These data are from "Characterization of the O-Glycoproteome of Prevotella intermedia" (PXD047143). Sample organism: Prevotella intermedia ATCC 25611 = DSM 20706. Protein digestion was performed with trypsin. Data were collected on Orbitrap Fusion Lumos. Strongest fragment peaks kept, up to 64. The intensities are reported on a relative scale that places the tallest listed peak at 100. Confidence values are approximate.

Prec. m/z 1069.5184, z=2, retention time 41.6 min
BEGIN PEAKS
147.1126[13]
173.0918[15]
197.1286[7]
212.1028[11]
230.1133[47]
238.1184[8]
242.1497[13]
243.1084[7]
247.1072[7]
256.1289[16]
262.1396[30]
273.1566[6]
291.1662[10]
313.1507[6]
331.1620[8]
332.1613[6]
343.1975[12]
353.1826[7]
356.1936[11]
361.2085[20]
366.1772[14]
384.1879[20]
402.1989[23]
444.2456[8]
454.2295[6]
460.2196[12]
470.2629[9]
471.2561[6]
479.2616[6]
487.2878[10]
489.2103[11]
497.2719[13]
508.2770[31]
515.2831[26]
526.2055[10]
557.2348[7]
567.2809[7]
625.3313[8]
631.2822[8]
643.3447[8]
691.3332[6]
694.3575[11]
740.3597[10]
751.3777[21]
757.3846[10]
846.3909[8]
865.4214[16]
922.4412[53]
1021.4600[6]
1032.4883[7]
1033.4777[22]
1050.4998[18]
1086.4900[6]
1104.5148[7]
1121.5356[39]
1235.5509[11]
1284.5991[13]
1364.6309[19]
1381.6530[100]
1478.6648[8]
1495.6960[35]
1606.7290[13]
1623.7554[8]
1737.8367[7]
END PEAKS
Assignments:
y1: 147.1126
y2: 262.1396
y3: 361.2085
y4: 508.2770
y5: 694.3575
y6: 751.3777
y7: 865.4214
y8: 922.4412
y9: 1050.4998
y10: 1121.5356
y11: 1284.5991
y12: 1381.6530
y12++: 691.3332
y13: 1495.6960
y14: 1623.7554
b2: 173.0918
b4: 402.1989
b5: 515.2831
b6: 643.3447
b7: 757.3846
y3-H2O: 343.1975
y9-H2O: 1032.4883
y9-NH3: 1033.4777
y10-NH3: 1104.5148
y12-NH3: 1364.6309
y13-NH3: 1478.6648
y14-NH3: 1606.7290
b3-H2O: 256.1289
b4-H2O: 384.1879
b5-H2O: 497.2719
b6-H2O: 625.3313
b7-NH3: 740.3597
a5: 487.2878
internal NP: 212.1028
internal TQ: 230.1133
internal QL: 242.1497
internal QN: 243.1084
internal TTQ-H2O: 313.1507
internal TTQ: 331.1620
internal PYA: 332.1613
internal LQN: 356.1936
internal TTQL: 444.2456
internal PYAQ: 460.2196
internal TQLQ: 471.2561
internal PYAQGN: 631.2822
Ranking:
#1 ATTQLQNPYAQGNGWFVDK (0.99)
PTMs: none
Formula: C96H140N26O30
Share of listed intensity explained: 84%
Cleavages seen: 16 of 18
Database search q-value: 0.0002
Measured neutral mass: 2137.022 Da
Peptide ends: one end was not made by the enzyme